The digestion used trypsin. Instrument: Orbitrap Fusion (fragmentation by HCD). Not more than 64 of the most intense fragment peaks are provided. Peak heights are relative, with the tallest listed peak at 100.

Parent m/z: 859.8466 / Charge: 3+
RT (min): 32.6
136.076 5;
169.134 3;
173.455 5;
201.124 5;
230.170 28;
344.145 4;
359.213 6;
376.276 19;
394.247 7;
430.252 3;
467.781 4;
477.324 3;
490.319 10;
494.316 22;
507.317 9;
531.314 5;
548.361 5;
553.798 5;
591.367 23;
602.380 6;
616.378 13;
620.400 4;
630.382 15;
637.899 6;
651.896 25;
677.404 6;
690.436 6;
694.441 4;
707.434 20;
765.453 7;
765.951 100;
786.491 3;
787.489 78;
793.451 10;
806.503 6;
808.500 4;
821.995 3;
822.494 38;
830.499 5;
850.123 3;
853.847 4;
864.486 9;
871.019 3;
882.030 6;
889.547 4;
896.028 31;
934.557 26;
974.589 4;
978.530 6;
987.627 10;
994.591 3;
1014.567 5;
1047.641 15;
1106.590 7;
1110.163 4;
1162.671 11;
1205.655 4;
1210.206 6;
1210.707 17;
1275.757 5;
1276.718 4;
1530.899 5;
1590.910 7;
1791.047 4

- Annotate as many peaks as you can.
  765.95 → b10^2
787.49 → y5
822.49 → b11^2
896.03 → b12^2
230.17 → intact tag
934.56 → y6
651.90 → b8^2
591.37 → y3
494.32 → b5^2
376.28 → y1
1047.64 → y7
616.38 → b7^2
1162.67 → y8
490.32 → y2
987.63 → b5
394.25 → y5^2
1590.91 → y12
359.21 → b1
690.44 → y4
201.12 → internal TV
1530.90 → b10
1275.76 → y9
853.85 → precursor-H2O^3
467.78 → y6^2
974.59 → y13^2
1110.16 → y16^2
1791.05 → b12
430.25 → b2

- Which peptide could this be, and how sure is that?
  [+229.1629]-EATVK[+229.1629]PFAIDIFPVTNK[+229.1629] (prob. 0.99)
Another precursor seems to contribute: [+229.1629]-GLMVYANQVASDM[+15.9949]M[+15.9949]VSLMK[+229.1629] (3+), giving y2 507.32, b3 531.31, y3 620.40, b4 630.38, y4 707.43, b5 793.45, y5 806.50, b6 864.49, b7 978.53, b8 1106.59, b9 1205.66